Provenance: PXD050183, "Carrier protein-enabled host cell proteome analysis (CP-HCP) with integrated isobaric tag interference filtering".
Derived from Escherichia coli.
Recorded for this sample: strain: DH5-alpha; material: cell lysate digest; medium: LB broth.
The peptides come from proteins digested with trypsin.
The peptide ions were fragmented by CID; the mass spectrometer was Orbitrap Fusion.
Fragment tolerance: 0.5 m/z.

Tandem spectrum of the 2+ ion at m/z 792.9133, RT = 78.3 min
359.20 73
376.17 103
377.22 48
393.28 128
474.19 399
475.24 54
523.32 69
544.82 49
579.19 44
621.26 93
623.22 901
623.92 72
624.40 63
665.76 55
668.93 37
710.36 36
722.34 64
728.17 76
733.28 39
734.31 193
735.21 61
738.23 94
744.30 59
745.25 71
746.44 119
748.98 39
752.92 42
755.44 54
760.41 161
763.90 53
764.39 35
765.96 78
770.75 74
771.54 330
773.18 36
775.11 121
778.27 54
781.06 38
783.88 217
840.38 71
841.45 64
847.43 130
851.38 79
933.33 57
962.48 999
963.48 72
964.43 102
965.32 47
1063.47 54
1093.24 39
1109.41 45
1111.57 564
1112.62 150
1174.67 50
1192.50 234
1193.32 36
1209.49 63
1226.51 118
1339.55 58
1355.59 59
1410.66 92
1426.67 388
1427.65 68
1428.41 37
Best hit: [TMT6plex]-EDFLLDTEFAR, high
Modifications: a TMT 6/10/11-plex tag on the N-terminus; Mass error: +5.4 ppm; Cleavages seen: 10 of 10; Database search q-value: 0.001; Source protein: Uronate isomerase (uxaC, Q8XAI7); Protein positions: 7-17; Taxon: Escherichia coli; Observed mass: 1583.812 Da
Annotation:
| m/z | ion |
|---|---|
| 359.20 | b1 |
| 376.17 | y3-NH3 |
| 393.28 | y3 |
| 474.19 | b2 |
| 475.24 | b2 M+1 |
| 621.26 | b3 |
| 623.22 | y5 |
| 734.31 | b4 |
| 735.21 | b4 M+1 |
| 738.23 | y6 |
| 783.88 | p-H2O^2+ |
| 847.43 | b5 |
| 851.38 | y7 |
| 962.48 | b6 |
| 963.48 | b6 M+1 |
| 964.43 | y8 |
| 965.32 | y8 M+1 |
| 1063.47 | b7 |
| 1111.57 | y9 |
| 1112.62 | y9 M+1 |
| 1174.67 | b8-H2O |
| 1192.50 | b8 |
| 1193.32 | b8 M+1 |
| 1209.49 | y10-NH3 |
| 1226.51 | y10 |
| 1339.55 | b9 |
| 1410.66 | b10 |